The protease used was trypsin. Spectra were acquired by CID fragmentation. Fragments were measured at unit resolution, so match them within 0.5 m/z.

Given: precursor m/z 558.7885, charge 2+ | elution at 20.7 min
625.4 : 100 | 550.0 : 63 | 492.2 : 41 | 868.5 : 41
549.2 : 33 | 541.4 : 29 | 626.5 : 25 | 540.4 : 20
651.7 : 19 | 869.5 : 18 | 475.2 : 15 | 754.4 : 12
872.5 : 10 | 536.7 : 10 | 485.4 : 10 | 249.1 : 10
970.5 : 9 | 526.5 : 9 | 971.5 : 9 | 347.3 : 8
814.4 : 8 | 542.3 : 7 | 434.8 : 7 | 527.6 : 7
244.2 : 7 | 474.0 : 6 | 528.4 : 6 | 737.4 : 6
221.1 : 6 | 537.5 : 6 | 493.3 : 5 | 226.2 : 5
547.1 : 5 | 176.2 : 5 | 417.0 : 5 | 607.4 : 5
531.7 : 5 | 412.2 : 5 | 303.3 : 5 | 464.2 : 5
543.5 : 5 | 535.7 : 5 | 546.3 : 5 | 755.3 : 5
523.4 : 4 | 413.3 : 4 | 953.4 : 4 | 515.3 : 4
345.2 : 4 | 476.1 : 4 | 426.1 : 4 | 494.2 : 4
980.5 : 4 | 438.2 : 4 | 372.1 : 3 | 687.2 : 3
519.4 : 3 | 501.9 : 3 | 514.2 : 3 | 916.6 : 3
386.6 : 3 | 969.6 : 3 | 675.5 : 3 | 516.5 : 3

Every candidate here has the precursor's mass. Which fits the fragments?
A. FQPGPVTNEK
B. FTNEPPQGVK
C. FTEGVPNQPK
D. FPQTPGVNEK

B
The number of matched b and y ions is 6 for A, 12 for B, 8 for C and 6 for D.

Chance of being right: 99%
Peak labels: a2 at 221.1, b2 at 249.1, y3 at 303.3, b3-H2O at 345.2, y8++ at 434.8, a4 at 464.2, b4-NH3 at 475.2, b4-NH3 isotope at 476.1, y9++ at 485.4, b4 at 492.2, b4 isotope at 493.3, y5 at 528.4, precursor-H2O++ at 550.0, y6-H2O at 607.4, y6 at 625.4, y6 isotope at 626.5, y7-NH3 at 737.4, y7 at 754.4, y7 isotope at 755.3, b7 at 814.4, y8 at 868.5, y8 isotope at 869.5, b9-NH3 at 953.4, y9 at 969.6, b9 at 970.5